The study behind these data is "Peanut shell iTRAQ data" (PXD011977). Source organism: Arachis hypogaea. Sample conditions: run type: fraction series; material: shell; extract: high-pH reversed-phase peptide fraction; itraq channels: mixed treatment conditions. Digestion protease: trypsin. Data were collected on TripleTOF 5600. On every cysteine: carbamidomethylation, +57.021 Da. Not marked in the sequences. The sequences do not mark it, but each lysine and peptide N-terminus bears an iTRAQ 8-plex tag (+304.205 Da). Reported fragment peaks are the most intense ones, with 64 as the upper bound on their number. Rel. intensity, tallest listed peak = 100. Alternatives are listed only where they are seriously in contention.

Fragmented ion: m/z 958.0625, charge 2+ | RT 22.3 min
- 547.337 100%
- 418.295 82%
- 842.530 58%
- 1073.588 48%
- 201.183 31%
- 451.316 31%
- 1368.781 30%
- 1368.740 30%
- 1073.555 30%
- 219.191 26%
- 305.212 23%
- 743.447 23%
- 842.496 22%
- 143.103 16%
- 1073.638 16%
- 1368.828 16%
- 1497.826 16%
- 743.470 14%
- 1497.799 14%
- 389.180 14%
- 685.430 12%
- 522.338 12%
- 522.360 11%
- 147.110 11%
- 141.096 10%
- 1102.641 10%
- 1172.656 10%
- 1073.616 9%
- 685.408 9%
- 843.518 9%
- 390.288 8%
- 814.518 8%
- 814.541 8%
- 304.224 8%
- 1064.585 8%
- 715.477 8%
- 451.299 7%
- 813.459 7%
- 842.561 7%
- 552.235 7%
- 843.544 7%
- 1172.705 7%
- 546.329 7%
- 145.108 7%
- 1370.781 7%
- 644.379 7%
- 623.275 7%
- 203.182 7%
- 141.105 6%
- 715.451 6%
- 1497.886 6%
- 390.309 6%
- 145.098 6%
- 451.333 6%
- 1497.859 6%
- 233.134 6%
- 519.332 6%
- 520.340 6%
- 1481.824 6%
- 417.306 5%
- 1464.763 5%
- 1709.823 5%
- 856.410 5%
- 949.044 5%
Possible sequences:
1) IEPVVPYQYAK (99%)
PTMs: only the fixed ones; Formula: C77[13C]14H143N19[15N]2O23; Theoretical neutral mass: 1914.1076 Da; Matched intensity: 46%; Backbone bonds with an ion: 8 of 10; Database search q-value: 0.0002; Measured neutral mass: 1914.110 Da
Fragment annotation: 305.212 = cleaved tag, 389.180 = int PYQ, 418.295 = b1, 451.316 = y1, 522.360 = y2, 547.337 = b2, 685.408 = y3, 842.530 = b5, 949.044 = p-18^2, 1073.588 = y6, 1102.641 = b7, 1172.656 = y7, 1368.781 = y9, 1497.826 = y10